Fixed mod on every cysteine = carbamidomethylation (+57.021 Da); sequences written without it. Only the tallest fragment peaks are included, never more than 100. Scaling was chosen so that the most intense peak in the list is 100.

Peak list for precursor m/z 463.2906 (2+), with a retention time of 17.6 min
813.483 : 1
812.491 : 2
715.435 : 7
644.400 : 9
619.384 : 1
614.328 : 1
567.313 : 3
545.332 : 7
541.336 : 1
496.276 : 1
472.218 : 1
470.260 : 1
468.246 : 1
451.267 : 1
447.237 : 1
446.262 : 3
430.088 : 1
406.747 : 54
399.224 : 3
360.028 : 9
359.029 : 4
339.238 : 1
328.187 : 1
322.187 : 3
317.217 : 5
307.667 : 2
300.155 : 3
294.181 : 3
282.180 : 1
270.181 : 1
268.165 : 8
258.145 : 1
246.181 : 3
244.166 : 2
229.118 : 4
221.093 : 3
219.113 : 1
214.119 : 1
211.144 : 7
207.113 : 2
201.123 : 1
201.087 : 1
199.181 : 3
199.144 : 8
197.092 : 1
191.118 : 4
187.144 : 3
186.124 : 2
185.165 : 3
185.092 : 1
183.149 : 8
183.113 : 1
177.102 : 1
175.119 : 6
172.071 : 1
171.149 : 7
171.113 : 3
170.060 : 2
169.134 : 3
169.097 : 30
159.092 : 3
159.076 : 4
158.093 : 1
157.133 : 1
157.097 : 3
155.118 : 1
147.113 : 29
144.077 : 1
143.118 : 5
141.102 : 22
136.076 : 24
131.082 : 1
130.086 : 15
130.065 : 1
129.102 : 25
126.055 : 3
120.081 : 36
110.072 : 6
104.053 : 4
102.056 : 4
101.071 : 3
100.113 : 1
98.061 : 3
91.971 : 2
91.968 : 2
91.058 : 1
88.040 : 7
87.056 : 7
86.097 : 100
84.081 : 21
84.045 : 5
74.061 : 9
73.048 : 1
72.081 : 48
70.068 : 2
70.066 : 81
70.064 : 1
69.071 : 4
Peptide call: IPAVVEAVK
Match confidence: 99%
Error: +2.4 ppm; Cleavages seen: 8 of 8; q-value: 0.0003; Protein match: Chaperone protein DnaK (dnaK, A0A2A6ZVH8); Position in protein: 66-74; Residues the ladder does not order: none
Fragment assignments:
- 70.066: imm. P
- 72.081: imm. V
- 84.045: imm. E-H2O
- 84.081: imm. K-NH3
- 86.097: imm. L/I
- 102.056: imm. E
- 129.102: y1-H2O
- 130.086: y1-NH3
- 141.102: internal PA-CO
- 143.118: internal AV-CO
- 147.113: y1
- 169.097: internal PA
- 171.113: internal AV
- 171.149: internal VV-CO
- 183.149: a2
- 199.144: internal VV
- 201.087: internal EA
- 201.123: internal VE-CO
- 211.144: b2
- 229.118: internal VE
- 246.181: y2
- 268.165: internal PAV
- 270.181: internal AVV
- 282.180: b3
- 300.155: internal VEA
- 317.217: y3
- 328.187: internal VVE
- 399.224: internal AVVE
- 406.747: y8(2+)
- 446.262: y4
- 496.276: internal PAVVE
- 545.332: y5
- 567.313: internal PAVVEA
- 644.400: y6
- 715.435: y7
- 812.491: y8

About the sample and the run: Digestion was done with trypsin. Acquired on Q Exactive with HCD.